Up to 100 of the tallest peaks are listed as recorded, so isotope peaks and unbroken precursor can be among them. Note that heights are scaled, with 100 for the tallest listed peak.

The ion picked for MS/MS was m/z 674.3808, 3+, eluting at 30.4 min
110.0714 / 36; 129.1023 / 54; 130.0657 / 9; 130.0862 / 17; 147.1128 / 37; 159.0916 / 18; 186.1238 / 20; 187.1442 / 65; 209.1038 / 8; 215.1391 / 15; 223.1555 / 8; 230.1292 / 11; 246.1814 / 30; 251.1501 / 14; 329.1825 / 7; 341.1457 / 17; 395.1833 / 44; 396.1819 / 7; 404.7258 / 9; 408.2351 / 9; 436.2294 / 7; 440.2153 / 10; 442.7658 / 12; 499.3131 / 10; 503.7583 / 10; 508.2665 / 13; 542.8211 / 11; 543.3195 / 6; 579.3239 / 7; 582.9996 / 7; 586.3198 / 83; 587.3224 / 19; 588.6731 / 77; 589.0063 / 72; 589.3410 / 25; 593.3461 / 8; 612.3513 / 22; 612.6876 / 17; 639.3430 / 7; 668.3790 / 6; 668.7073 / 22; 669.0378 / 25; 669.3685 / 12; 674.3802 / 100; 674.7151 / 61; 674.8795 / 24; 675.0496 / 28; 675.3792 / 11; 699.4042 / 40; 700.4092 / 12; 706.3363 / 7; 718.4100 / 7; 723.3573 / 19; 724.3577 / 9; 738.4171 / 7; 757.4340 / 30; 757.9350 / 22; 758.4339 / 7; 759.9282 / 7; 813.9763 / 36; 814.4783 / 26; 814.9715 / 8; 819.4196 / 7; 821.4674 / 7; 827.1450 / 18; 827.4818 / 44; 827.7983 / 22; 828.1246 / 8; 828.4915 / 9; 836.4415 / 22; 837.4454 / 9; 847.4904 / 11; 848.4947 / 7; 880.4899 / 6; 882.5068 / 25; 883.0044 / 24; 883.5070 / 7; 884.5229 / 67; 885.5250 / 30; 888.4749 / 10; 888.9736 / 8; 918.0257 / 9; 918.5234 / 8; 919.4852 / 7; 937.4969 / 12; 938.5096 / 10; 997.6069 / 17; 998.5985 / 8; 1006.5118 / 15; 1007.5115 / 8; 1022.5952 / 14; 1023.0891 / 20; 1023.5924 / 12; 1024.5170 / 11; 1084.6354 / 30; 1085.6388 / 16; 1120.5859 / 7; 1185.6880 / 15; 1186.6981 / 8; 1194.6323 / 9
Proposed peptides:
1. WAHLTNLTSLGKLPNEVK [99%]
Molecular formula: C92H149N25O26
Theoretical neutral mass: 2020.1106 Da
Precursor mass error: +4.9 ppm
Bonds covered: 14 of 17
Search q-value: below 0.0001
Species: Cellulophaga lytica
Precursor neutral mass: 2020.121 Da
Residues the ladder does not order: T5-N6, P14-E16
Marked peaks:
ion	m/z
precursor³⁺	674.3802
y5	586.3198
y16³⁺	588.6731
y16³⁺ 13C	589.0063
y8	884.5229
LT-CO internal	187.1442
precursor³⁺ 13C	674.7151
y1-H2O	129.1023
b3	395.1833
y6	699.4042
y1	147.1128
y15²⁺	813.9763
Imm-H	110.0714
y14²⁺	757.4340
y2	246.1814
y10	1084.6354
y8 13C	885.5250
precursor³⁺ 13C2	675.0496
y15²⁺ 13C	814.4783
precursor-NH3³⁺ 13C	669.0378
y16²⁺	882.5068
y16³⁺ 13C2	589.3410
y16²⁺ 13C	883.0044
precursor-NH3³⁺	668.7073
y14²⁺ 13C	757.9350
y17³⁺	612.3513
b7	836.4415
GK internal	186.1238
y5 13C	587.3224
b6	723.3573
Imm-W	159.0916
y9	997.6069
y17³⁺ 13C	612.6876
y1-NH3	130.0862
PNE internal	341.1457
y10 13C	1085.6388
LT internal	215.1391
y11	1185.6880
b9-H2O	1006.5118
HL internal	251.1501
b4	508.2665
b8	937.4969
y8²⁺	442.7658
y6 13C	700.4092
precursor-NH3³⁺ 13C2	669.3685
precursor³⁺ 13C3	675.3792
a2	230.1292
b9	1024.5170
y10²⁺	542.8211
b9-H2O²⁺	503.7583
PNEV internal	440.2153
b16²⁺	888.4749
y17²⁺	918.0257
b6 13C	724.3577
b7 13C	837.4454
b11	1194.6323
b9-H2O 13C	1007.5115
b16²⁺ 13C	888.9736
y11 13C	1186.6981
y11²⁺	593.3461
AH internal	209.1038
y17²⁺ 13C	918.5234
HL-CO internal	223.1555
b6-NH3	706.3363
LTN internal	329.1825
b8-H2O	919.4852
b7-NH3	819.4196
b10-NH3	1120.5859
y14²⁺ 13C2	758.4339
y16²⁺ 13C2	883.5070
b13²⁺	718.4100
y10²⁺ 13C	543.3195
precursor-H2O³⁺	668.3790

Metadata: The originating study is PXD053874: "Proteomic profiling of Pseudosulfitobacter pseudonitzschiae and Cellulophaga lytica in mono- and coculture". Species in the dataset: Cellulophaga lytica and Pseudosulfitobacter pseudonitzschiae. Sample conditions: material: cells from agar colonies; medium: RMAR agar (1.2% agar). Proteins were subjected to digestion with trypsin. Spectra were acquired by HCD fragmentation; the instrument was Orbitrap Exploris 480.